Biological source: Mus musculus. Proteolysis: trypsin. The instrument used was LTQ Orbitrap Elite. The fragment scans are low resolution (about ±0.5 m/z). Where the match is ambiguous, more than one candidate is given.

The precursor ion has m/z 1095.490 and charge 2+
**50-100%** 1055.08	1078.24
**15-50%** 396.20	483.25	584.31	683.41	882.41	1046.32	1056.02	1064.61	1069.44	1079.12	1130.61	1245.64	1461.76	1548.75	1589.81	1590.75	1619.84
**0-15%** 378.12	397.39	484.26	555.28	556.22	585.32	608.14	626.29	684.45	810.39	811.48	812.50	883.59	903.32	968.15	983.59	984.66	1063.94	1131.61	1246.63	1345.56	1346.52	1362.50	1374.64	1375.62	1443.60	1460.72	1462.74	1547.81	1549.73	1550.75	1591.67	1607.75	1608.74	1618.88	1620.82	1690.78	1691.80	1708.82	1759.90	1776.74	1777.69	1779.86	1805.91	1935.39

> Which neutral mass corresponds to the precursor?
2188.965 Da, where the mass equals 2 times (m/z − 1.00728).

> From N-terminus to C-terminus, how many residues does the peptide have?
A total of 21 residues.

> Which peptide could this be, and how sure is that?
QQEGEASSQDM(+15.99)TAQVTSPSGK(+8.01)
Estimated probability: 0.99

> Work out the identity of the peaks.
378.12: y4-H2O | 396.20: y4 | 397.39: y4 M+1 | 483.25: y5 | 484.26: y5 M+1 | 555.28: b5-NH3 | 584.31: y6 | 585.32: y6 M+1 | 626.29: b6-NH3 | 683.41: y7 | 684.45: y7 M+1 | 811.48: y8 | 812.50: y8 M+1 | 882.41: y9 | 883.59: y9 M+1 | 983.59: y10 | 1130.61: y11 | 1131.61: y11 M+1 | 1245.64: y12 | 1246.63: y12 M+1 | 1362.50: b13-NH3 | 1443.60: y14-NH3 | 1460.72: y14 | 1547.81: y15 | 1618.88: y16 | 1690.78: b16-NH3 | 1691.80: b16-NH3 M+1 | 1776.74: b17-H2O | 1777.69: b17-NH3

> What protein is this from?
Filamin-C (Flnc, Q8VHX6), residues 2241 to 2261.

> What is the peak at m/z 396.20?
m/z 396.20 is assigned as y4, that is, the last 4 residues (PSGK), charge 1+.

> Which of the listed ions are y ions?
y4, y5, y6, y7, y8, y9, y10, y11, y12, y14, y15 and y16.